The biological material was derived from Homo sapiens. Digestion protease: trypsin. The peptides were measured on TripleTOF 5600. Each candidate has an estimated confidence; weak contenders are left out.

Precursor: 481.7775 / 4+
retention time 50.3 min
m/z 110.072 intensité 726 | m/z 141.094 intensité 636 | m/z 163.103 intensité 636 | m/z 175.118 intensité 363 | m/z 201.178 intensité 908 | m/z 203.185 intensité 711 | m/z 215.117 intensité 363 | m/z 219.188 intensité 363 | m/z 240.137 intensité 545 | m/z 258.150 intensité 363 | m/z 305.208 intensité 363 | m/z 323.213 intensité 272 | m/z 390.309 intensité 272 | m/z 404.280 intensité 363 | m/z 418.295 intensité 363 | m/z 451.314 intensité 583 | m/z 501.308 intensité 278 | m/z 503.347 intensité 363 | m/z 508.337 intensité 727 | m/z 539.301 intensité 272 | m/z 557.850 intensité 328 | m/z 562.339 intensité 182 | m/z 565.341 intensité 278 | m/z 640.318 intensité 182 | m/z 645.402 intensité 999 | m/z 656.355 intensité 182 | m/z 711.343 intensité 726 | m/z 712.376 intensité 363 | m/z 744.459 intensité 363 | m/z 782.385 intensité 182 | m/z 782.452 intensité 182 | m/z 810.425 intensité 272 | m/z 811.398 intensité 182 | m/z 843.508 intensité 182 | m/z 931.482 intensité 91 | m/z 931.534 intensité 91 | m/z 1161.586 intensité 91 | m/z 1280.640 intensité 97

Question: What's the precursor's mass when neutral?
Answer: The neutral mass is 1923.081 Da, from (m/z − 1.00728) × 4.

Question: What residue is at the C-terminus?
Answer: K, lysine.

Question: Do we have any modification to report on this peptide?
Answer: Yes, report an iTRAQ 8-plex tag on the N-terminus, methylthio (MMTS) blocking on C2 and an iTRAQ 8-plex tag on K13.

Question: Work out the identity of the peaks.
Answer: 451.314 is y1 +K[+304.2054] | 508.337 is y2 +G | 645.402 is y3 +H | 744.459 is y4 +V | 501.308 is y7^2 +GTV | 557.850 is y8^2 +L | 418.295 is b1 +[+304.2054]-L | 711.343 is b4 +C[+45.9877]SG | 810.425 is b5 +V | 390.309 is a1 | 539.301 is a2 | 110.072 is immonium H

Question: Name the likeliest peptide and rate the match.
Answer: [+304.2054]-LC[+45.9877]SGVLGTVVHGK[+304.2054]
Match confidence: secure

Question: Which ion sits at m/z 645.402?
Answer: The signal at m/z 645.402 is annotated y3: the last 3 residues (HGK), charge 1+.

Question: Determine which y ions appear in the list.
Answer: y1, y2, y3, y4, y7 and y8.